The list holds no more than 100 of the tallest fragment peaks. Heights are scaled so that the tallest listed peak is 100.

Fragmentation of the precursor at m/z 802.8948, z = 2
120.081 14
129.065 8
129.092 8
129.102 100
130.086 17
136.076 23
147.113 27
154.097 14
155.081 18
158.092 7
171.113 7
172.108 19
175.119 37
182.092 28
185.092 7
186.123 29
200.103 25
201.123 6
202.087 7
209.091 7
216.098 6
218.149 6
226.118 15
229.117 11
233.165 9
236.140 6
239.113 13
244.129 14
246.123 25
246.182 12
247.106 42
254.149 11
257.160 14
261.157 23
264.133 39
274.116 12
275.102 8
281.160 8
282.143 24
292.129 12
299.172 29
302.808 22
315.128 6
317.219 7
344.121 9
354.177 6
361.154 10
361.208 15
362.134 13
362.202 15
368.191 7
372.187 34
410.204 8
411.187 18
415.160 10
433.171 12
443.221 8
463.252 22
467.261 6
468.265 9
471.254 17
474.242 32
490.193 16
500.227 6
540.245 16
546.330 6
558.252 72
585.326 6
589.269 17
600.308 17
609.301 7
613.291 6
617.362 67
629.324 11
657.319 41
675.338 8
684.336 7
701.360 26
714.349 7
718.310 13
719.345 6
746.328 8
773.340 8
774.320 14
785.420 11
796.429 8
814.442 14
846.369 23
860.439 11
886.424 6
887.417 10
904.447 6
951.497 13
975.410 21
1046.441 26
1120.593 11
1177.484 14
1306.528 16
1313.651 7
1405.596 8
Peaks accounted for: 147.113 y1 +K, 261.157 y2 +N, 362.202 y3 +T, 463.252 y4 +T, 600.308 y5 +H, 701.360 y6 +T, 814.442 y7 +I, 951.497 y8 +H, 1313.651 y12, 292.129 b2 +QY, 129.102 y1-H2O, 130.086 y1-NH3, 244.129 y2-NH3, 684.336 y6-NH3, 796.429 y7-H2O, 274.116 b2-H2O, 275.102 b2-NH3, 361.154 b3-H2O, 362.134 b3-NH3, 433.171 b4-NH3, 490.193 b5-NH3, 773.340 b7-H2O, 774.320 b7-NH3, 886.424 b8-H2O, 887.417 b8-NH3, 613.291 b11-H2O²⁺, 264.133 a2, 216.098 internal SAG, 120.081 imm F, 136.076 imm Y
First choice: QYSAGFHITHTTNK 0.99
Error: +0.5 ppm; Matched intensity: 32%; Backbone bonds with an ion: 9 of 13; Neutral mass: 1603.775 Da; Stretches of unproven order: Q1-Y2, S3-F6

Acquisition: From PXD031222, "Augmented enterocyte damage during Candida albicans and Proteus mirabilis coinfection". The study's record names Candida albicans and Proteus mirabilis HI4320. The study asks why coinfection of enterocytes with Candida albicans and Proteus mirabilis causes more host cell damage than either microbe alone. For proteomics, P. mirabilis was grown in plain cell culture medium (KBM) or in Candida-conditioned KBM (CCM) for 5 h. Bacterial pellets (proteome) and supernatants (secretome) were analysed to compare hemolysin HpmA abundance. The sample: strain: HI4320; medium: KBM cell culture medium; treatment: none (unconditioned medium); time: 5 h. Cleavage enzyme: trypsin. Instrument | Q Exactive HF.